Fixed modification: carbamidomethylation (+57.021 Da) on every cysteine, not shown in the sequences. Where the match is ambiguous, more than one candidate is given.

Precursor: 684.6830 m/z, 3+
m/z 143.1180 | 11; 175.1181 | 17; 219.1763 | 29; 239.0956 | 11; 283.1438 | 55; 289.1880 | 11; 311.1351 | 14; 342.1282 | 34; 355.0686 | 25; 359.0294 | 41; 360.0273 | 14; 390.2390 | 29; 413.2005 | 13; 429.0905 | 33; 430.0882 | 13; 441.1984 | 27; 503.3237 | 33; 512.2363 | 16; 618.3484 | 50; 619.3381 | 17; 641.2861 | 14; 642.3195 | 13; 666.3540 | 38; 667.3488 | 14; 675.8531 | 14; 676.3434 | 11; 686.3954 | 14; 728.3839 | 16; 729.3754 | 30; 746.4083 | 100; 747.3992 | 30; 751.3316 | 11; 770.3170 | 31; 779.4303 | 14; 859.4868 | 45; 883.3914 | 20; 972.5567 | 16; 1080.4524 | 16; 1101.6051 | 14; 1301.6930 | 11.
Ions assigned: -
Ranked matches: no confident match
Precursor neutral mass: 2051.027 Da

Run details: Sampled organism(s): Homo sapiens. Sample conditions: material: kidney biopsy, formalin-fixed paraffin-embedded; clinical group: focal segmental glomerulosclerosis (children). Peptides were generated by digestion with trypsin. Recorded with HCD fragmentation (instrument: Q Exactive HF).